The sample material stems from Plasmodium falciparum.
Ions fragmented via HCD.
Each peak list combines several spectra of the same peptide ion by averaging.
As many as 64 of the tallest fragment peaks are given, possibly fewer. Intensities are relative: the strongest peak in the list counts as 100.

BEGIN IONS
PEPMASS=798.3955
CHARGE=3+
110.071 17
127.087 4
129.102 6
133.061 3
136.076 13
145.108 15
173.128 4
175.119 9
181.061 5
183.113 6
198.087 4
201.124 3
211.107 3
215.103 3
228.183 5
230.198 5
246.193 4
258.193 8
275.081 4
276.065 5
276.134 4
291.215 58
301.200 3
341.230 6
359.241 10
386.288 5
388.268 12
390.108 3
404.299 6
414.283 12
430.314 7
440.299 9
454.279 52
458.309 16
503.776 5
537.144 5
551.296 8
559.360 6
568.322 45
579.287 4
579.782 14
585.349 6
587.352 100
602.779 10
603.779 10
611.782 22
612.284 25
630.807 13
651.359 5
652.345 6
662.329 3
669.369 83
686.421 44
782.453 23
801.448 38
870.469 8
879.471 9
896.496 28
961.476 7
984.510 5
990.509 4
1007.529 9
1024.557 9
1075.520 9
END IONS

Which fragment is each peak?
m/z 291.215: y1 +K(itraq4)
m/z 454.279: y2 +Y
m/z 568.322: y3 +N
m/z 669.369: y4 +T
m/z 782.453: y5 +L
m/z 896.496: y6 +N
m/z 1024.557: y7 +Q
m/z 258.193: b1 +(itraq4)-L
m/z 359.241: b2 +T
m/z 458.309: b3 +V
m/z 587.352: b4 +E
m/z 686.421: b5 +V
m/z 801.448: b6 +D
m/z 961.476: b7 +C(cam)
m/z 1075.520: b8 +N
m/z 551.296: y3-NH3
m/z 651.359: y4-H2O
m/z 652.345: y4-NH3
m/z 879.471: y6-NH3
m/z 1007.529: y7-NH3
m/z 503.776: y7-H2O 2+
m/z 341.230: b2-H2O
m/z 440.299: b3-H2O
m/z 230.198: a1
m/z 430.314: a3
m/z 559.360: a4
m/z 173.128: internal-TV-CO
m/z 183.113: internal-TV-H2O
m/z 201.124: internal-TV
m/z 215.103: internal-VD
m/z 275.081: internal-C(cam)N
m/z 276.065: internal-DC(cam)
m/z 276.134: internal-FQ
m/z 390.108: internal-DC(cam)N
m/z 537.144: internal-DC(cam)NM(ox)
m/z 136.076: Y immonium
m/z 145.108: tag ion

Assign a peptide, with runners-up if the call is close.
#1 (itraq4)-LTVEVDC(cam)NM(ox)FQNLTNYK(itraq4) - secure, 99%

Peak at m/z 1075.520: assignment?
The identity of the m/z 1075.520 peak is b8: the first 8 residues (LTVEVDCN), charge 1+.

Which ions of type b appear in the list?
b1, b2, b3, b4, b5, b6, b7 and b8.